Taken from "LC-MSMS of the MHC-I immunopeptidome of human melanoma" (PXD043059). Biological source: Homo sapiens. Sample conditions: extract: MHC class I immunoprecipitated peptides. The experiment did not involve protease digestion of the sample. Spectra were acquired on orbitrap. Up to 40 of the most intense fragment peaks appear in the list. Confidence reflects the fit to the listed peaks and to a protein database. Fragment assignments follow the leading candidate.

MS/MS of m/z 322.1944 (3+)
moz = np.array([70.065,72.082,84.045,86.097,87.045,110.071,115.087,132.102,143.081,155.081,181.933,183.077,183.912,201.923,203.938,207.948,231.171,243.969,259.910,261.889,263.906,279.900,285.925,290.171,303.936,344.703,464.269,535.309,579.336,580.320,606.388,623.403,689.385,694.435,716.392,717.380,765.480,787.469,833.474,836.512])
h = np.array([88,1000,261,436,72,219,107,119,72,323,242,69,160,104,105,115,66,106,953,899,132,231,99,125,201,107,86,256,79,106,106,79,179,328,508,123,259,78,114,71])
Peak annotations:
  132.102 y1 +L
  231.171 y2 +V
  623.403 y5 +VRH
  694.435 y6 +A
  765.480 y7 +A
  836.512 y8 +A
  833.474 b8
  183.077 b2-NH3
  579.336 b6-H2O
  580.320 b6-NH3
  290.171 b6-H2O++
  716.392 b7-H2O
  717.380 b7-NH3
  115.087 int(AA-CO)
  143.081 int(AA)
  72.082 Imm-V
  84.045 Imm-Q-NH3
  86.097 Imm-L/I
  110.071 Imm-H
ID: QAAAVRHVL (90%); QALQRHVL (10%)
More than one sequence is compatible with the scan.
Modifications: none
Precursor error: -0.0 ppm
Cleavages seen: 6 of 8
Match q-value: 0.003
Observed mass: 963.561 Da
Order not shown by the fragments: V5-H7